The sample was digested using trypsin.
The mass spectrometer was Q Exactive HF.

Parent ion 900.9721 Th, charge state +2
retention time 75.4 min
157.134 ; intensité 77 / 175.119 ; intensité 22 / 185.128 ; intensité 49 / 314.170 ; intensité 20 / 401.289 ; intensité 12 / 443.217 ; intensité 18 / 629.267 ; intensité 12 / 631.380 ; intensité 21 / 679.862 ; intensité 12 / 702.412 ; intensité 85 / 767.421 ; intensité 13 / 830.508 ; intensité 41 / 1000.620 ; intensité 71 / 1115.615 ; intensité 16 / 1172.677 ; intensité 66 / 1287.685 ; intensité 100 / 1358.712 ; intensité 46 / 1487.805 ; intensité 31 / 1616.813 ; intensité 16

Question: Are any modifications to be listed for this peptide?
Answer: None to report.

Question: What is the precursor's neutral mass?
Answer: Result 1799.930 Da; calc: (m/z − 1.00728) × 2.

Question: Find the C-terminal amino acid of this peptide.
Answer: It is arginine (R).

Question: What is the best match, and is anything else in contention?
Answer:
- ALEEADGDVAKATEILR 99%

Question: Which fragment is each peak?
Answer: a2 = 157.134; y1 = 175.119; b2 = 185.128; b3 = 314.170; y3 = 401.289; b4 = 443.217; b6 = 629.267; y5 = 631.380; y13 2+ = 679.862; y6 = 702.412; y7 = 830.508; y9 = 1000.620; y11 = 1172.677; y12 = 1287.685; y13 = 1358.712; y15 = 1616.813

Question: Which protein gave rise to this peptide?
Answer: Translation elongation factor Ts (tsf, A0ACD4B1G6, Microbacterium maritypicum), residues 26 to 42.

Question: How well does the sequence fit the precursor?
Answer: From the calculated m/z, 900.9705, an error of +1.7 ppm follows.